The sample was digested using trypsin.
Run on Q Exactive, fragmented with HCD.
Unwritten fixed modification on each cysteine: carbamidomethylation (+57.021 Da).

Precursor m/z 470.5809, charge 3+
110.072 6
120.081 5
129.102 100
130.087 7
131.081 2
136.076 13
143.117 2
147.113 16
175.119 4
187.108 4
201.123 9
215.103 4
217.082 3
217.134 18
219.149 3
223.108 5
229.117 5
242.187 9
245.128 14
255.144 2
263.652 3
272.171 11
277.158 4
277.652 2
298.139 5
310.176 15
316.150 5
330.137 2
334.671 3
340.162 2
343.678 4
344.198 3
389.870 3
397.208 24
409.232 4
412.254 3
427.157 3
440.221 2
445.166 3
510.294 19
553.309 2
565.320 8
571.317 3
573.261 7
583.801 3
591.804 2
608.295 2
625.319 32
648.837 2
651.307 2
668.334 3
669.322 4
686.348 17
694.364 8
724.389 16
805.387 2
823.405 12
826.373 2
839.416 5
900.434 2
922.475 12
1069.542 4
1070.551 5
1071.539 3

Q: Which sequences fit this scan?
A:
1. LKGGNTDVDISYK | 0.99

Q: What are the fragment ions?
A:
129.10: y1-H2O+
625.32: y5+
397.21: y3+
510.29: y4+
686.35: b7+
724.39: y6+
147.11: y1+
310.18: y2+
136.08: imm. Y
242.19: b2+
130.09: y1-NH3+
316.15: internal-TDV
298.14: internal-TDV-H2O
839.42: y7+
277.16: b6-H2O++
343.68: b7++
669.32: b7-NH3+
571.32: b6+
668.33: b7-H2O+
334.67: b7-H2O++
553.31: b6-H2O+
277.65: b6-NH3++
608.30: y5-NH3+
Looks chimeric with: LKPFVEEGVHPR/3 at m/z 469.93, with y1+ 175.12, y2+ 272.17, y3+ 409.23, y5+ 565.32, y6+ 694.36, y7+ 823.41, y8+ 922.48, y9+ 1069.54